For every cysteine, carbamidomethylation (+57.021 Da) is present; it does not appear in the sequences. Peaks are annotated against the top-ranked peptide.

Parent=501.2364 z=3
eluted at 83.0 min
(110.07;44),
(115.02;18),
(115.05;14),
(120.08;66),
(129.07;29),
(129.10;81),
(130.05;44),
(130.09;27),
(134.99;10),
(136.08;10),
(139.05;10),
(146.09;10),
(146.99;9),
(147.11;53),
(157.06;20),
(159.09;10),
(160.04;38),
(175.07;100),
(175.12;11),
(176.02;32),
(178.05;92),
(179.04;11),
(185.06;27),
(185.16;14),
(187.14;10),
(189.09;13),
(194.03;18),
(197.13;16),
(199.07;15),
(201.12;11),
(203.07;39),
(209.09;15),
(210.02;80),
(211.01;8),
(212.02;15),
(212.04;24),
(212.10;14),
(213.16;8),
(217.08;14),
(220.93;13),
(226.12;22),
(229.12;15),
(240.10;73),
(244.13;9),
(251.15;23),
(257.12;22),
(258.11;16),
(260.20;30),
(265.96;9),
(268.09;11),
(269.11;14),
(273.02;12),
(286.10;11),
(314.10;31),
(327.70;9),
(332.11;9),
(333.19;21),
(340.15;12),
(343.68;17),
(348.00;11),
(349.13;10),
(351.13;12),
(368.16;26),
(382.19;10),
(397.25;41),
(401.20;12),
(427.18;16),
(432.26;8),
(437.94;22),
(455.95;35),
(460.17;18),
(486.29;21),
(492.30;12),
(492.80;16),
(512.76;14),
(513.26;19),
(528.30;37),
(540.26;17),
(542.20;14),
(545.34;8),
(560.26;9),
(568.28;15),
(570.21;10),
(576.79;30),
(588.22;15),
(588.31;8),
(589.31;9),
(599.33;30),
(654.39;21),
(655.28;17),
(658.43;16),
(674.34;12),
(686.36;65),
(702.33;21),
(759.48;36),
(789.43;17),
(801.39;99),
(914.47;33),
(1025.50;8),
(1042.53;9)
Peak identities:
  147.11 y1 +K
  260.20 y2 +L
  397.25 y3 +H
  528.30 y4 +M
  599.33 y5 +A
  686.36 y6 +S
  343.68 y6 2+
  801.39 y7 +D
  401.20 y7 2+
  914.47 y8 +L
  1042.53 y9 +Q
  203.07 b2 +DS
  332.11 b3 +E
  460.17 b4 +Q
  588.22 b5 +Q
  129.10 y1-H2O
  130.09 y1-NH3
  1025.50 y9-NH3
  512.76 y9-H2O 2+
  513.26 y9-NH3 2+
  576.79 y10-H2O 2+
  185.06 b2-H2O
  314.10 b3-H2O
  570.21 b5-H2O
  175.07 a2
  382.19 internal MHL
  427.18 internal SAMH
  110.07 immonium H
Putative peptide: DSEQQLDSAMHLK
Conf.: very high
Elemental formula: C61H100N18O24S | Precursor error: -0.3 ppm | Matched intensity: 40% | Backbone bonds with an ion: 11 of 12 | Protein match: Accessory gland-specific peptide 26Aa (Acp26Aa, P10333) | Residues: 21-33 | Peptide ends: one end was not made by the enzyme | Residues the ladder does not order: D1-S2

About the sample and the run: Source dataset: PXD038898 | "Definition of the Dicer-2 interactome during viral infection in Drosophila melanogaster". The sample under study is from Drosophila melanogaster. The sample: material: whole adult flies; extract: anti-GFP immunoprecipitate. Proteolysis: trypsin. For these measurements the instrument was Q Exactive.